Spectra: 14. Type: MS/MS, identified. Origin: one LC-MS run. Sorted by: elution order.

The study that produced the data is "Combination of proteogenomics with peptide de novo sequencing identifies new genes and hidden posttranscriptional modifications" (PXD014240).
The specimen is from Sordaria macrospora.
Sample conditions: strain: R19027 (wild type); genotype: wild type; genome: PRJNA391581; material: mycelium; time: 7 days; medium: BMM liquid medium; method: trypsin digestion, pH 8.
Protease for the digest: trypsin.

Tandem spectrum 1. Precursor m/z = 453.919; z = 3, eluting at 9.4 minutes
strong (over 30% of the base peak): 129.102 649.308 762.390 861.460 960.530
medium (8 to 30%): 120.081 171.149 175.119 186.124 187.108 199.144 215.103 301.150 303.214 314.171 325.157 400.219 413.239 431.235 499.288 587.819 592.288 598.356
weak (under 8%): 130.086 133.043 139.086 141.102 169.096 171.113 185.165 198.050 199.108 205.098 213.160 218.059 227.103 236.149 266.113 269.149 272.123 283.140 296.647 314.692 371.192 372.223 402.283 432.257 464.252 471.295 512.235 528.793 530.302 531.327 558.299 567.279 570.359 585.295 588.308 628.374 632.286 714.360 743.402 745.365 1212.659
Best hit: FGVGQKDPEVKR
Conf.: fairly high
Identified fragments: 120.081 = F immonium; 175.119 = y1; 205.098 = b2; 303.214 = y2; 314.692 = y5++; 402.283 = y3; 528.793 = y9++; 531.327 = y4; 628.374 = y5; 714.360 = b7-H2O; 743.402 = y6; 1212.659 = y11

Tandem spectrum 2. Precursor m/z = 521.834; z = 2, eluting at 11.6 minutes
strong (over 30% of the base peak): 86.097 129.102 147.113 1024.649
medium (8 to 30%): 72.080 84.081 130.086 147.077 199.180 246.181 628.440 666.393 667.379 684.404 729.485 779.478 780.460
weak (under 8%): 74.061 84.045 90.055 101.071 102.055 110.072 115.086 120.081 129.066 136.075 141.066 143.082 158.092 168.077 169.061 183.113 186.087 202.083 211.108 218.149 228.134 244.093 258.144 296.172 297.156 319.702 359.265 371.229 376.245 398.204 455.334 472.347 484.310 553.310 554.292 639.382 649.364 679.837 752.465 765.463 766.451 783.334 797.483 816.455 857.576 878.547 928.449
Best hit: QGKTGVIIVK
Conf.: high
Identified fragments: 72.080 = V immonium; 74.061 = T immonium; 84.045 = Q-NH3 immonium; 84.081 = K-NH3 immonium; 86.097 = L/I immonium; 101.071 = a1; 129.102 = y1-H2O; 130.086 = y1-NH3; 147.113 = y1; 158.092 = a2; 168.077 = b2-H2O; 169.061 = b2-NH3; 186.087 = b2; 246.181 = y2; 258.144 = int TGV; 296.172 = b3-H2O; 297.156 = b3-NH3; 359.265 = y3; 371.229 = int TGVI; 398.204 = b4-NH3; 472.347 = y4; 553.310 = b6-H2O; 554.292 = b6-NH3; 628.440 = y6; 666.393 = b7-H2O; 667.379 = b7-NH3; 684.404 = b7; 729.485 = y7; 779.478 = b8-H2O; 780.460 = b8-NH3; 797.483 = b8; 857.576 = y8; 878.547 = b9-H2O

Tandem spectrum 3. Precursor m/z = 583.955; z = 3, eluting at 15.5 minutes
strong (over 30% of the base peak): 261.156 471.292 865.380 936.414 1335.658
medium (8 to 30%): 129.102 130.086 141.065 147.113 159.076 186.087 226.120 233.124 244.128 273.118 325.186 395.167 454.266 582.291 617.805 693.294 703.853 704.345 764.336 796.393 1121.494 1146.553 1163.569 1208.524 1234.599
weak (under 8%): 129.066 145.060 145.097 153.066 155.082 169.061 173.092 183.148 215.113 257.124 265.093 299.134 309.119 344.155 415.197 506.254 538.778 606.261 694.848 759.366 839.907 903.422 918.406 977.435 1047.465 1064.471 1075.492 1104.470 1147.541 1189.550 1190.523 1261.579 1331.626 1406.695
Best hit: ASGQATASGNRYDPLNK
Conf.: high
Identified fragments: 129.102 = y1-H2O; 130.086 = y1-NH3; 141.065 = b2-H2O; 145.060 = int SG; 145.097 = int AT-CO; 147.113 = y1; 155.082 = int AT-H2O; 159.076 = b2; 173.092 = int AT; 186.087 = int GQ; 244.128 = y2-NH3; 257.124 = int GQA; 261.156 = y2; 273.118 = int SGQ; 325.186 = int PLN; 344.155 = b4; 415.197 = b5; 454.266 = y4-NH3; 471.292 = y4; 538.778 = y9++; 582.291 = y10++; 617.805 = y11++; 694.848 = y13-H2O++; 703.853 = y13++; 759.366 = y14-NH3++; 796.393 = y15++; 839.907 = y16++; 1146.553 = y10-NH3; 1163.569 = y10; 1234.599 = y11; 1335.658 = y12; 1406.695 = y13

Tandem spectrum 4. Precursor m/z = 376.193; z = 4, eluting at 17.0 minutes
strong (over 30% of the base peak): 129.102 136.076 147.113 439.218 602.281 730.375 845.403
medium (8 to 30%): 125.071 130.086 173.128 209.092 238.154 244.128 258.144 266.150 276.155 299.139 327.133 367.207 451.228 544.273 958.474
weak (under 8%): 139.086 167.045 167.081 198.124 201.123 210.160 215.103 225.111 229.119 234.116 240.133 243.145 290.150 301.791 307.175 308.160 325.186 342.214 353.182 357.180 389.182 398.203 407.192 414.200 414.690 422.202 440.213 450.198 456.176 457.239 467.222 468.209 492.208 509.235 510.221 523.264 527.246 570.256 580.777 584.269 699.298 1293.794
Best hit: NKVDSLDKYYEK
Conf.: high
Identified fragments: 129.102 = y1-H2O; 130.086 = y1-NH3; 136.076 = Y immonium; 147.113 = y1; 173.128 = int SL-CO; 201.123 = int SL; 215.103 = int VD; 229.119 = int LD; 243.145 = b2; 244.128 = y5+++; 258.144 = y2-H2O; 276.155 = y2; 299.139 = int YY-CO; 325.186 = b3-NH3; 327.133 = int YY; 342.214 = b3; 357.180 = y5-NH3++; 407.192 = int DKY; 414.200 = y6-H2O++; 414.690 = y6-NH3++; 439.218 = y3; 440.213 = b4-NH3; 456.176 = int YYE; 457.239 = b4; 523.264 = y8++; 527.246 = b5-NH3; 544.273 = b5; 570.256 = int DKYY; 580.777 = y9++; 584.269 = y4-H2O; 602.281 = y4; 730.375 = y5; 845.403 = y6

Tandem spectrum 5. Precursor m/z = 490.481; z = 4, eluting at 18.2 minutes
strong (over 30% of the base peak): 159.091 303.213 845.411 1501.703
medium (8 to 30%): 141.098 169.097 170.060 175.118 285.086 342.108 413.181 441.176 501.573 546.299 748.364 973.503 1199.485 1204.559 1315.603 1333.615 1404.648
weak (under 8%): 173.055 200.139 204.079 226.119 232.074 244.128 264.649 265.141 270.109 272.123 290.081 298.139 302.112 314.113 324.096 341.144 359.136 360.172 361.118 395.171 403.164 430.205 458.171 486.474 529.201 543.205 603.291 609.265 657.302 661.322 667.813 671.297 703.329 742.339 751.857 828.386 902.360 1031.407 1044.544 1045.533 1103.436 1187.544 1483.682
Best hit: WDGVPAEC[Carbamidomethyl]AKPSDQDKR
Conf.: high
Identified fragments: 159.091 = W immonium; 169.097 = int PA; 173.055 = int DG; 175.118 = y1; 200.139 = int AK; 204.079 = int C[Carbamidomethyl]A-CO; 232.074 = int C[Carbamidomethyl]A; 244.128 = int DK; 264.649 = y4-H2O++; 265.141 = y4-NH3++; 272.123 = int DGV; 290.081 = int EC[Carbamidomethyl]; 298.139 = int PAE; 302.112 = b2; 303.213 = y2; 359.136 = b3; 360.172 = int C[Carbamidomethyl]AK; 361.118 = int AEC[Carbamidomethyl]; 458.171 = int PAEC[Carbamidomethyl]; 543.205 = int PSDQD; 546.299 = y4; 657.302 = int PAEC[Carbamidomethyl]AK; 661.322 = y5; 671.297 = int PSDQDK; 748.364 = y6; 828.386 = y7-NH3; 845.411 = y7; 973.503 = y8; 1044.544 = y9; 1187.544 = y10-NH3; 1204.559 = y10; 1315.603 = y11-H2O; 1333.615 = y11; 1404.648 = y12; 1483.682 = y13-H2O; 1501.703 = y13

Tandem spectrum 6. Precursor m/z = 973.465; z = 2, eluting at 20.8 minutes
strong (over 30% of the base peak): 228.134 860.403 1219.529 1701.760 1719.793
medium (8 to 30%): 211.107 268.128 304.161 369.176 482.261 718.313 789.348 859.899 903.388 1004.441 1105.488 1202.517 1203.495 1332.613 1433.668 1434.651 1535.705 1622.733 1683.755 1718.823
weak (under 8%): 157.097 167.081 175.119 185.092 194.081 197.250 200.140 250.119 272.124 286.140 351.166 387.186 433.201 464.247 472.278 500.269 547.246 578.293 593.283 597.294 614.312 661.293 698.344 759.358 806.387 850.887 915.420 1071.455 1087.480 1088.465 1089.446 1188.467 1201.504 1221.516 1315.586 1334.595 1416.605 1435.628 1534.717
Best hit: VQPSTTLNTTNAGNNEER
Conf.: high
Identified fragments: 157.097 = int PS-CO; 167.081 = int PS-H2O; 175.119 = y1; 185.092 = int PS; 200.140 = a2; 211.107 = b2-NH3; 228.134 = b2; 268.128 = int PST-H2O; 286.140 = int PST; 304.161 = y2; 387.186 = int PSTT; 433.201 = y3; 500.269 = int PSTTL; 547.246 = y4; 597.294 = b6-NH3; 614.312 = b6; 661.293 = y5; 718.313 = y6; 789.348 = y7; 850.887 = y16-H2O++; 859.899 = y16++; 903.388 = y8; 915.420 = y17-NH3++; 1004.441 = y9; 1087.480 = y10-H2O; 1088.465 = y10-NH3; 1105.488 = y10; 1201.504 = y11-H2O; 1202.517 = y11-NH3; 1219.529 = y11; 1315.586 = y12-NH3; 1332.613 = y12; 1433.668 = y13; 1534.717 = y14; 1701.760 = y16-NH3

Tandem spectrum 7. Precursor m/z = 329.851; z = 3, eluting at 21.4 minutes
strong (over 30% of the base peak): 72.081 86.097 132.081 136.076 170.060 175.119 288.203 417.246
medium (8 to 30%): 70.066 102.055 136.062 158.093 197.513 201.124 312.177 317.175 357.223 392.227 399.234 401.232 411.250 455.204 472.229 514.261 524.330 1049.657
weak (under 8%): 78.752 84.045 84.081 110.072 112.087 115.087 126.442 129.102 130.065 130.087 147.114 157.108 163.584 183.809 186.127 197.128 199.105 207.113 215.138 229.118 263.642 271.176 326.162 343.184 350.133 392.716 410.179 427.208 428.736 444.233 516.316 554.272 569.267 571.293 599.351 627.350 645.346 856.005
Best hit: WREVELR
Conf.: high
Identified fragments: 72.081 = V immonium; 84.045 = E-H2O immonium; 86.097 = L/I immonium; 102.055 = E immonium; 112.087 = R-NH3 immonium; 157.108 = y1-H2O; 158.093 = y1-NH3; 163.584 = b2-NH3++; 175.119 = y1; 201.124 = int EV-CO; 229.118 = int EV; 271.176 = y2-NH3; 288.203 = y2; 326.162 = b2-NH3; 343.184 = b2; 392.227 = y6-H2O++; 392.716 = y6-NH3++; 399.234 = y3-H2O; 401.232 = y6++; 417.246 = y3; 444.233 = a3; 455.204 = b3-NH3; 472.229 = b3; 514.261 = int REVE; 516.316 = y4; 554.272 = b4-NH3; 571.293 = b4; 627.350 = y5-H2O

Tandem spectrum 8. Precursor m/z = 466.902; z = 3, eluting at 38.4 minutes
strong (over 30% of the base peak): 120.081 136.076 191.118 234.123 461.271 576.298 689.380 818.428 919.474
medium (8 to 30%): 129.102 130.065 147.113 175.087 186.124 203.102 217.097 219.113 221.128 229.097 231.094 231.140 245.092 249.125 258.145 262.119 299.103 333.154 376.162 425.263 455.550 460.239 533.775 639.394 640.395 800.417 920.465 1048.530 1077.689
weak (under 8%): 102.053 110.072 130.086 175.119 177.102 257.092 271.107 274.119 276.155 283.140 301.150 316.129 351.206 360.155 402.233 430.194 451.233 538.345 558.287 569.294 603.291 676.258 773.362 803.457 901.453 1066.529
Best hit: NFAFTELDGKEK
Conf.: high
Identified fragments: 120.081 = F immonium; 129.102 = y1-H2O; 130.086 = y1-NH3; 147.113 = y1; 186.124 = int GK; 191.118 = int FA-CO; 219.113 = int FA; 221.128 = int FT-CO; 231.140 = y4++; 234.123 = a2; 245.092 = b2-NH3; 249.125 = int FT; 258.145 = y2-H2O; 262.119 = b2; 276.155 = y2; 301.150 = int DGK; 316.129 = b3-NH3; 333.154 = b3; 430.194 = int DGKE; 451.233 = y8-H2O++; 460.239 = y8++; 461.271 = y4; 533.775 = y9++; 558.287 = y5-H2O; 569.294 = y10++; 576.298 = y5; 689.380 = y6; 800.417 = y7-H2O; 818.428 = y7; 901.453 = y8-H2O; 919.474 = y8; 1048.530 = y9-H2O; 1066.529 = y9

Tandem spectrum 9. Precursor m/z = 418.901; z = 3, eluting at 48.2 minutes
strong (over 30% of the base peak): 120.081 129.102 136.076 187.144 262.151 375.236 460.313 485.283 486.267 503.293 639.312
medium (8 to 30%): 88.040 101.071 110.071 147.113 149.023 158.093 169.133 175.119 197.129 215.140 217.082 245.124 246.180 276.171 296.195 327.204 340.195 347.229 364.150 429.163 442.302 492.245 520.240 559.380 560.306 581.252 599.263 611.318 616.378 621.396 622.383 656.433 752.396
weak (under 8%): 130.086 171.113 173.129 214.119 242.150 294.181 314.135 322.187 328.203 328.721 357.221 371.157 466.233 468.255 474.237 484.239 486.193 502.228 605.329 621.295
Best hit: LGPTDDPVLTVK
Conf.: fairly high
Identified fragments: 88.040 = D immonium; 129.102 = y1-H2O; 130.086 = y1-NH3; 147.113 = y1; 171.113 = b2; 246.180 = y2; 328.721 = y6++; 347.229 = y3; 442.302 = y4-H2O; 460.313 = y4; 466.233 = b5-H2O; 484.239 = b5; 559.380 = y5; 581.252 = b6-H2O; 599.263 = b6; 656.433 = y6

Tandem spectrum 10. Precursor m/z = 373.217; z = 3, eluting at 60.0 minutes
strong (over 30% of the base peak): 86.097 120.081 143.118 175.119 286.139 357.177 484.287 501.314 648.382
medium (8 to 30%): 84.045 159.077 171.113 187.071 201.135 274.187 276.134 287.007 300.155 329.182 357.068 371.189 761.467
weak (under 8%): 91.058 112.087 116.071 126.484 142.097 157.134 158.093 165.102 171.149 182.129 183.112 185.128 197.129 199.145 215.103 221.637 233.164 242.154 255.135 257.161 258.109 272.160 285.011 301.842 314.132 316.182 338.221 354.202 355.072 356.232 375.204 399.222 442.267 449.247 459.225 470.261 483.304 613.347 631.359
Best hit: AVDAIFQVVR
Conf.: high
Identified fragments: 84.045 = Q-NH3 immonium; 86.097 = L/I immonium; 112.087 = R-NH3 immonium; 120.081 = F immonium; 143.118 = a2; 157.134 = int AI-CO; 158.093 = y1-NH3; 159.077 = int DA-CO; 171.113 = b2; 171.149 = int VV-CO; 175.119 = y1; 185.128 = int AI; 187.071 = int DA; 199.145 = int VV; 215.103 = int VD; 257.161 = y2-NH3; 274.187 = y2; 276.134 = int FQ; 286.139 = b3; 300.155 = int DAI; 316.182 = y5-NH3++; 329.182 = a4; 356.232 = y3-NH3; 357.177 = b4; 375.204 = int FQV; 399.222 = int VDAI; 442.267 = a5; 470.261 = b5; 483.304 = y4-H2O; 484.287 = y4-NH3; 501.314 = y4; 631.359 = y5-NH3; 648.382 = y5; 761.467 = y6

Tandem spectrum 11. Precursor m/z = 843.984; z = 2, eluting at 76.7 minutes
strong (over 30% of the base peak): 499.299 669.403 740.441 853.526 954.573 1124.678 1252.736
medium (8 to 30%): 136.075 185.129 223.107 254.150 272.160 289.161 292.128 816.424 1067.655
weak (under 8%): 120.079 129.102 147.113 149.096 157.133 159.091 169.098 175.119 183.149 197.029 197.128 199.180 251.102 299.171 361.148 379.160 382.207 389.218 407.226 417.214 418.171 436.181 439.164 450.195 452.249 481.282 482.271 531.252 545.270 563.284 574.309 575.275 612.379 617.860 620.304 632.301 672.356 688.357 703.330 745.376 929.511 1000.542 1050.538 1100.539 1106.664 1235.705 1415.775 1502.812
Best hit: LASYQGLTIAGIPIGGR
Conf.: high
Identified fragments: 136.075 = Y immonium; 157.133 = a2; 175.119 = y1; 185.129 = b2; 223.107 = int SY-CO; 251.102 = int SY; 254.150 = b3-H2O; 272.160 = b3; 289.161 = y3; 292.128 = int YQ; 299.171 = int QGL; 361.148 = int SYQ-H2O; 379.160 = int SYQ; 417.214 = b4-H2O; 436.181 = int SYQG; 450.195 = int ASYQ; 482.271 = y5-NH3; 499.299 = y5; 545.270 = b5-H2O; 563.284 = b5; 612.379 = y6; 620.304 = b6; 669.403 = y7; 740.441 = y8; 816.424 = b8-H2O; 853.526 = y9; 929.511 = b9-H2O; 954.573 = y10; 1000.542 = b10-H2O; 1067.655 = y11; 1106.664 = y12-H2O; 1124.678 = y12; 1235.705 = y13-NH3; 1252.736 = y13

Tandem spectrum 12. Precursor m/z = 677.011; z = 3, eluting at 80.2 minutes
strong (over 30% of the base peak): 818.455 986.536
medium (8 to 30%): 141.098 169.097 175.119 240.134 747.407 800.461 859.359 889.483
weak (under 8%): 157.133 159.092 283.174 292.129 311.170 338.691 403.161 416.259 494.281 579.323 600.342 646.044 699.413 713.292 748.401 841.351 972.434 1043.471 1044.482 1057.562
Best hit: FGSEYGAFLAPAAAPYLQR
Conf.: high
Identified fragments: 169.097 = int AP; 175.119 = y1; 240.134 = int APA; 292.129 = b3; 311.170 = int APAA; 338.691 = y5++; 403.161 = b4-H2O; 416.259 = y3; 579.323 = y4; 747.407 = y6; 818.455 = y7; 841.351 = b8-H2O; 859.359 = b8; 889.483 = y8; 972.434 = b9; 986.536 = y9; 1043.471 = b10; 1044.482 = b10 isotope; 1057.562 = y10

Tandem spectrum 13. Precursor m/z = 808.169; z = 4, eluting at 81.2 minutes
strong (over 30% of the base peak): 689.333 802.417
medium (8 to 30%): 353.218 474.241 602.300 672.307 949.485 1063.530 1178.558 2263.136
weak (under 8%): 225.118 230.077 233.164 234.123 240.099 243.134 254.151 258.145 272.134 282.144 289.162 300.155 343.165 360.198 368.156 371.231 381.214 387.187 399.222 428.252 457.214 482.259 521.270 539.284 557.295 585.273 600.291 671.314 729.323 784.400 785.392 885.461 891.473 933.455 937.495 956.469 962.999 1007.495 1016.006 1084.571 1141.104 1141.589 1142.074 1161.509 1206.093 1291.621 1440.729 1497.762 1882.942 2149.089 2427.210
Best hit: EIGVTGLDGLKKNDIEQQLDNFLSQNANR
Conf.: high
Identified fragments: 230.077 = int ND; 243.134 = b2; 258.145 = int GVT; 272.134 = y2-NH3; 282.144 = b3-H2O; 289.162 = y2; 300.155 = b3; 360.198 = y3; 371.231 = a4; 381.214 = b4-H2O; 387.187 = int TGLD; 399.222 = b4; 457.214 = y4-NH3; 474.241 = y4; 482.259 = b5-H2O; 539.284 = b6-H2O; 557.295 = b6; 585.273 = y5-NH3; 602.300 = y5; 671.314 = y6-H2O; 672.307 = y6-NH3; 689.333 = y6; 784.400 = y7-H2O; 802.417 = y7; 937.495 = b10-H2O; 949.485 = y8; 1063.530 = y9; 1178.558 = y10; 1206.093 = b22-NH3++; 2149.089 = b20-H2O; 2263.136 = b21-H2O; 2427.210 = y21-H2O

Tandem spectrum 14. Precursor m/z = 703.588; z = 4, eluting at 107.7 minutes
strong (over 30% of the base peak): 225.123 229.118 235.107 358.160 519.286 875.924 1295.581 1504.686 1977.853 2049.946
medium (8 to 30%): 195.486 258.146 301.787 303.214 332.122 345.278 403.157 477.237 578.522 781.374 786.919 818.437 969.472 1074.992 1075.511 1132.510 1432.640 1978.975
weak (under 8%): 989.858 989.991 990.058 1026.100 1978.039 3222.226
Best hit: [Acetyl]-SLDFSAVATQFVAHYYSTFDTDRK
Conf.: fairly high
Identified fragments: 225.123 = b2-H2O; 229.118 = int LD; 235.107 = int FS; 258.146 = int SAV; 303.214 = y2; 358.160 = b3; 519.286 = y4; 781.374 = y6; 969.472 = y8; 1132.510 = y9; 1295.581 = y10; 1432.640 = y11; 2049.946 = y17